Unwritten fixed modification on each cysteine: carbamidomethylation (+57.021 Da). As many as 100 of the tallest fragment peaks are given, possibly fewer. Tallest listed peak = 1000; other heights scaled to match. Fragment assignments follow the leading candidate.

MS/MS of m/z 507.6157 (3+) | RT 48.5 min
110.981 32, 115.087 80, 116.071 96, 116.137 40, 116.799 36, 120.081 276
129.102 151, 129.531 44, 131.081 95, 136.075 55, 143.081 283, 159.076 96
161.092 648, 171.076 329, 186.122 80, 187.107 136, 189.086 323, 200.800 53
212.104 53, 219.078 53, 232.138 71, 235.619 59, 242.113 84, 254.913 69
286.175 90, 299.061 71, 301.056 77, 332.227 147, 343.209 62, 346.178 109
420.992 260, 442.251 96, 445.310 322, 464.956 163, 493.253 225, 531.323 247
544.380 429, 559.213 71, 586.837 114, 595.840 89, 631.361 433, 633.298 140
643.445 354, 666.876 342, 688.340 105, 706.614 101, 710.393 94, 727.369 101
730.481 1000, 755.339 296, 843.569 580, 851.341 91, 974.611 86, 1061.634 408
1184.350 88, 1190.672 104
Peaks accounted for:
y3	332.23
y4	445.31
y5	544.38
y6	643.45
y7	730.48
y8	843.57
y9	974.61
y10	1061.63
y10^2	531.32
y11	1190.67
y11^2	595.84
y12^2	631.36
y13^2	666.88
y14^2	710.39
b2	189.09
y1-H2O	129.10
y11-H2O^2	586.84
b2-H2O	171.08
b3-H2O	242.11
a2	161.09
int AA-CO	115.09
int SA-CO	131.08
int AA	143.08
int SA	159.08
int GK	186.12
int SV	187.11
int SM	219.08
int SVV	286.18
Call: TSAAESMISVVLGKK (confidence 99%)
Elemental formula: C65H117N17O22S
Error: -1.8 ppm
Bond coverage: 12 of 14
Source protein: WD repeat-containing protein 19 (WDR19, Q8NEZ3)
Protein's organism: Homo sapiens
Measured neutral mass: 1519.825 Da
Residues the ladder does not order: G13-K15

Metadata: Taxonomy: Homo sapiens. The proteins were cleaved with trypsin. Spectra were acquired by HCD fragmentation.